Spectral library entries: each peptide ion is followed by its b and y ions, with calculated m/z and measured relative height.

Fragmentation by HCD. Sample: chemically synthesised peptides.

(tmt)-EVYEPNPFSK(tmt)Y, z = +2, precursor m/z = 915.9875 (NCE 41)
359.2128, int 100 [b1];
458.2812, int 71 [b2];
539.3391, int 18 [y2];
621.3445, int 57 [b3];
626.3711, int 28 [y3];
750.3871, int 58 [b4];
773.4395, int 8 [y4];
847.4399, int 7 [b5];
870.4922, int 53 [y5];
961.4828, int 18 [b6];
984.5352, int 7 [y6];
1081.5880, int 20 [y7];
1205.6040, int 2 [b8];
1210.6306, int 2 [y8];
1373.6938, int 2 [y9];
1472.7623, int 1 [y10]

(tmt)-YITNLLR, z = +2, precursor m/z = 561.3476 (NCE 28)
175.1190, int 100 [y1];
288.2030, int 5 [y2];
365.2345, int 7 [y6^2];
393.2336, int 29 [b1];
401.2871, int 4 [y3];
506.3176, int 13 [b2];
515.3300, int 3 [y4];
607.3653, int 8 [b3];
616.3777, int 11 [y5];
721.4082, int 45 [b4];
729.4617, int 22 [y6];
834.4922, int 56 [b5];
947.5764, int 45 [b6]

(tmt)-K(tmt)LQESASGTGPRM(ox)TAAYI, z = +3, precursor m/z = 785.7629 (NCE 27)
132.1019, int 14 [y1];
295.1652, int 64 [y2];
350.7597, int 11 [b2^2];
414.7890, int 18 [b3^2];
479.3103, int 50 [b4^2];
522.8263, int 29 [b5^2];
558.3448, int 43 [b6^2];
587.4281, int 7 [b1];
601.8609, int 29 [b7^2];
630.3716, int 18 [b8^2];
680.8954, int 29 [b9^2];
709.4062, int 21 [b10^2];
938.4764, int 11 [y8];
960.0247, int 7 [b14^2];
995.5432, int 43 [b15^2];
1031.0618, int 100 [b16^2];
1112.5935, int 36 [b17^2];
1240.5990, int 11 [y12];
1398.6682, int 7 [y14]

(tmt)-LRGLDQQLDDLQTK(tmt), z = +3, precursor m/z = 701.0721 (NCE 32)
250.1813, int 2 [b2^2];
303.1946, int 2 [y3^2];
343.2543, int 1 [b1];
359.7367, int 1 [y4^2];
376.2757, int 22 [y1];
392.7476, int 81 [b5^2];
456.7769, int 6 [b6^2];
477.3234, int 48 [y2];
520.8062, int 29 [b7^2];
577.3481, int 21 [b8^2];
605.3820, int 38 [y3];
634.8616, int 46 [b9^2];
692.3751, int 100 [b10^2];
718.4661, int 33 [y4];
748.9172, int 25 [b11^2];
784.4879, int 11 [b5];
812.9464, int 24 [b12^2];
833.4930, int 26 [y5];
863.4703, int 5 [b13^2];
879.9810, int 2 [y13^2];
912.5464, int 4 [b6];
948.5200, int 25 [y6];
1040.6050, int 5 [b7];
1061.6040, int 8 [y7];
1153.6891, int 2 [b8];
1189.6626, int 2 [y8];
1268.7161, int 3 [b9];
1317.7212, int 15 [y9];
1383.7429, int 8 [b10];
1496.8270, int 3 [b11]

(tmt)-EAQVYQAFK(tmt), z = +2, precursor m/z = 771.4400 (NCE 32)
359.2128, int 64 [b1];
376.2757, int 57 [y1];
430.2499, int 41 [b2];
523.3442, int 50 [y2];
558.3085, int 100 [b3];
594.3813, int 57 [y3];
657.3769, int 80 [b4];
722.4398, int 44 [y4];
820.4402, int 46 [b5];
885.5032, int 88 [y5];
948.4988, int 50 [b6];
984.5716, int 40 [y6];
1019.5359, int 45 [b7];
1112.6301, int 23 [y7];
1166.6044, int 24 [b8];
1183.6672, int 42 [y8]

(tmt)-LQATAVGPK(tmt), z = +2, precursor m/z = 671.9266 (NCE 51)
343.2543, int 100 [b1];
376.2757, int 33 [y1];
471.3128, int 94 [b2];
473.3285, int 32 [y2];
530.3500, int 32 [y3];
542.3500, int 52 [b3];
629.4184, int 5 [y4];
643.3976, int 45 [b4];
700.4555, int 2 [y5];
714.4348, int 15 [b5];
801.5032, int 1 [y6];
813.5032, int 3 [b6]

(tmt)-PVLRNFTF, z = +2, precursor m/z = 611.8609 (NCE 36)
166.0863, int 59 [y1];
267.1339, int 50 [y2];
348.2419, int 70 [b4^2];
405.2634, int 48 [b5^2];
426.2914, int 100 [b2];
478.7976, int 30 [b6^2];
529.3214, int 76 [b7^2];
539.3754, int 83 [b3];
684.3464, int 22 [y5];
695.4766, int 15 [b4];
797.4304, int 43 [y6];
896.4988, int 43 [y7]

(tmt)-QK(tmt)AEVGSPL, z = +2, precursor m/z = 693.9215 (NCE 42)
229.1547, int 100 [y2];
316.1867, int 4 [y3];
358.2288, int 15 [b1];
458.2868, int 91 [b4^2];
507.8210, int 22 [b5^2];
536.3318, int 50 [b6^2];
579.8478, int 22 [b7^2];
628.3741, int 3 [b8^2];
715.4867, int 10 [b2];
786.5238, int 8 [b3];
915.5664, int 20 [b4];
1014.6348, int 6 [b5];
1029.6141, int 1 [y8];
1071.6562, int 10 [b6];
1158.6884, int 5 [b7]

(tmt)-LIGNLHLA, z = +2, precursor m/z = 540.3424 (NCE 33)
203.1390, int 5 [y2];
340.1979, int 11 [y3];
343.2543, int 4 [b1];
439.2765, int 100 [b6^2];
456.3383, int 3 [b2];
495.8185, int 20 [b7^2];
513.3598, int 3 [b3];
627.4027, int 32 [b4];
740.4868, int 83 [b5];
877.5457, int 4 [b6]

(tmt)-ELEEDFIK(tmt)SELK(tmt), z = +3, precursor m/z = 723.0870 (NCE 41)
359.2128, int 56 [b1];
376.2757, int 50 [y1];
472.2969, int 31 [b2];
489.3598, int 4 [y2];
531.8498, int 17 [y5^2];
588.3918, int 8 [y6^2];
601.3395, int 30 [b3];
661.9260, int 22 [y7^2];
705.4344, int 4 [y4];
719.4395, int 8 [y8^2];
730.3821, int 16 [b4];
783.9608, int 5 [y9^2];
845.4090, int 100 [b5];
848.4821, int 4 [y10^2];
896.4927, int 9 [b11^2];
905.0241, int 7 [y11^2];
992.4774, int 29 [b6];
1062.6923, int 28 [y5];
1105.5615, int 13 [b7];
1175.7764, int 6 [y6]

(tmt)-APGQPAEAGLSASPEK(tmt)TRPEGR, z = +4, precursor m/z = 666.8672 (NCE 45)
175.1190, int 5 [y1];
181.0951, int 1 [y3^2];
232.1404, int 16 [y2];
301.2073, int 46 [b1];
398.2601, int 3 [b2];
455.2816, int 31 [b3];
458.2358, int 11 [y4];
515.2845, int 2 [y12^3];
536.8249, int 4 [y7^2];
571.9863, int 2 [y14^3];
583.3401, int 100 [b4];
595.6654, int 1 [y15^3];
649.8726, int 5 [y9^2];
693.3885, int 3 [y10^2];
728.9071, int 3 [y11^2];
751.4300, int 7 [b6];
772.4232, int 8 [y12^2];
828.9651, int 3 [y13^2];
857.4759, int 7 [y14^2];
880.4726, int 4 [b7];
892.9944, int 6 [y15^2];
951.5097, int 1 [b8];
957.5157, int 3 [y16^2];
993.0343, int 2 [y17^2];
1008.5312, int 4 [b9];
1041.5607, int 2 [y18^2];
1298.7378, int 1 [y9]